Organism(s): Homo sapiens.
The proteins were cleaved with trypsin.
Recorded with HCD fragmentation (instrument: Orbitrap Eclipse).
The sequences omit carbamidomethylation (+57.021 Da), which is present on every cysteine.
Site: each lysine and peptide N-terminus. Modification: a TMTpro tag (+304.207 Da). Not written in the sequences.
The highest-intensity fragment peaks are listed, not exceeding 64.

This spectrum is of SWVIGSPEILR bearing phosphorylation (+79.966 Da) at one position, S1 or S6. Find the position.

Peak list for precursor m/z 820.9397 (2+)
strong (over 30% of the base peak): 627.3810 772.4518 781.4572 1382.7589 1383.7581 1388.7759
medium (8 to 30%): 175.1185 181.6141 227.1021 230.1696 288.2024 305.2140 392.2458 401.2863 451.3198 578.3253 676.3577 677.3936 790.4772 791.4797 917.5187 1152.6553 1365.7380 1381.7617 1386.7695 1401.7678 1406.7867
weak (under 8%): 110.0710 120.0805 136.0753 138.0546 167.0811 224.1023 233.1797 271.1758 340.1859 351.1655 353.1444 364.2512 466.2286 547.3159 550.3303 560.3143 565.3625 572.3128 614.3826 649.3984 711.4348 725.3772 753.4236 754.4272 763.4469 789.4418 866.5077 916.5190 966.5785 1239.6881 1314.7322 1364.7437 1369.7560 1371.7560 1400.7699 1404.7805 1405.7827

With the modification at S6, the peptide reads SWVIGS[+79.9663]PEILR. S6 fits b1 at 392.2458, b2 at 578.3253 and b3 at 677.3936; the alternative, S1, fails to.

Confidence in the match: confident, 99%
Peaks accounted for: y1 +R 175.1185, y2 +L 288.2024, y3 +I 401.2863, y5 +PE 627.3810, b1 +S 392.2458, b2 +W 578.3253, b3 +V 677.3936, b4 +I 790.4772, y2-17 271.1758, y7-98 753.4236, y8-98 866.5077, b2-18 560.3143, b6-98 916.5190, a1 364.2512, a2 550.3303, a3 649.3984, int. PEI 340.1859, whole tag 305.2140